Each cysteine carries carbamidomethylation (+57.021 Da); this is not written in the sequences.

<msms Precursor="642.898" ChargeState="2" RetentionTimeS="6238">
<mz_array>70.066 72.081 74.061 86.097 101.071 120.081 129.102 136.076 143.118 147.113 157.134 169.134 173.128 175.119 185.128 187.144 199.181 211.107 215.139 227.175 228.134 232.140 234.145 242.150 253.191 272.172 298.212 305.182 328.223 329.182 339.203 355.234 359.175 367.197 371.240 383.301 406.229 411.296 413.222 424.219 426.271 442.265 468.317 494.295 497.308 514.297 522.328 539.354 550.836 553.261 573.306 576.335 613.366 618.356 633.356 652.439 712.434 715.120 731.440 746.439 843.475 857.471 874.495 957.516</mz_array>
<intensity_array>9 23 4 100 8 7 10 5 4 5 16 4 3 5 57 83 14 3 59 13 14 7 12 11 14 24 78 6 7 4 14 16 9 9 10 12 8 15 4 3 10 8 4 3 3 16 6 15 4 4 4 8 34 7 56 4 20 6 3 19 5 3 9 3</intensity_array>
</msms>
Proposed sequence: LALLQLGGLTASK
Probability correct: 0.99
Other possibilities: none
Molecular formula: C58H105N15O17
Calculated monoisotopic mass: 1283.7813 Da
Matched intensity: 71%
Cleavages seen: 10 of 12
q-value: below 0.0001
Taxon: Cryptococcus neoformans
Order not shown by the fragments: L1-A2, G8-L9
Peaks accounted for:
74.061,T immonium
86.097,L/I immonium
101.071,Q immonium
129.102,y1-H2O
147.113,y1
157.134,a2
185.128,b2
187.144,internal LT-CO
199.181,internal LL-CO
215.139,internal LT
227.175,internal LL
228.134,internal LGG
234.145,y2
242.150,internal LQ
298.212,b3
305.182,y3
329.182,internal GGLT
355.234,internal LLQ
383.301,a4
406.229,y4
411.296,b4
426.271,internal ALLQ
468.317,internal LLQL
494.295,y10^2+
522.328,b5-NH3
539.354,b5
550.836,y11^2+
576.335,y6
633.356,y7
652.439,b6
746.439,y8
857.471,y9-NH3
874.495,y9

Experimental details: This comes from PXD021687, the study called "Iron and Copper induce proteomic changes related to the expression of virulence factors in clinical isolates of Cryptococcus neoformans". The biological source of the sample is Cryptococcus neoformans VNI. Recorded for this sample: strain: clinical isolate 2807 (VNI); material: cytoplasmic protein extract of yeast cells; medium: minimal medium. Protein cleavage by trypsin. For these measurements the instrument was Q Exactive HF.